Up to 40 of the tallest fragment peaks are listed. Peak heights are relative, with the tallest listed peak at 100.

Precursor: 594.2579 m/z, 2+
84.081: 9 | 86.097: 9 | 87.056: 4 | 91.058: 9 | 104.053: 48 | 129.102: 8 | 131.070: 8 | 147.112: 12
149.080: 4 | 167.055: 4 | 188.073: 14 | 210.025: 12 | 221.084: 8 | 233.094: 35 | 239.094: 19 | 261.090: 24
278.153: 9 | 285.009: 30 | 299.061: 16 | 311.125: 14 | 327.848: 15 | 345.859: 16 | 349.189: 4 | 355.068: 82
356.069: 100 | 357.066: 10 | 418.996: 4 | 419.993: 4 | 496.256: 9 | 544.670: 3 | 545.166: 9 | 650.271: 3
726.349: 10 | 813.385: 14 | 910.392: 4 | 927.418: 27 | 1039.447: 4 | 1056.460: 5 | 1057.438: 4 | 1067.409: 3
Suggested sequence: MENSTEFAMK (99%)
Modified residues: none | Monoisotopic mass: 1186.4998 Da | Mass error: +1.2 ppm | Bond coverage: 8 of 9 | From protein: General negative regulator of transcription subunit 1 (CDC39, P25655) | Position in protein: 1503-1512 | Taxon: Saccharomyces cerevisiae
Identified fragments:
84.081: 9 = imm(K-NH3) | 86.097: 9 = none | 87.056: 4 = imm(N) | 91.058: 9 = none | 104.053: 48 = imm(M) | 129.102: 8 = y1-H2O | 131.070: 8 = none | 147.112: 12 = y1
149.080: 4 = none | 167.055: 4 = none | 188.073: 14 = none | 210.025: 12 = none | 221.084: 8 = none | 233.094: 35 = a2 | 239.094: 19 = none | 261.090: 24 = b2
278.153: 9 = y2 | 285.009: 30 = none | 299.061: 16 = none | 311.125: 14 = none | 327.848: 15 = none | 345.859: 16 = none | 349.189: 4 = y3 | 355.068: 82 = none
356.069: 100 = none | 357.066: 10 = none | 418.996: 4 = none | 419.993: 4 = none | 496.256: 9 = y4 | 544.670: 3 = none | 545.166: 9 = none | 650.271: 3 = none
726.349: 10 = y6 | 813.385: 14 = y7 | 910.392: 4 = y8-NH3 | 927.418: 27 = y8 | 1039.447: 4 = y9-NH3 | 1056.460: 5 = y9 | 1057.438: 4 = none | 1067.409: 3 = none

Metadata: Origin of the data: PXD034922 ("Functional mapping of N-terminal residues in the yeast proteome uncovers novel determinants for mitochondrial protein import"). Sample: Saccharomyces cerevisiae. Recorded for this sample: strain: BY4741; material: cells; genotype: NAT3-protein A tagged; treatment: bait Nat3p (NatB); extract: IgG affinity purification of translating ribosomes (sel-TRAP). enzyme=trypsin. Spectra were acquired by HCD fragmentation; the instrument was Q Exactive.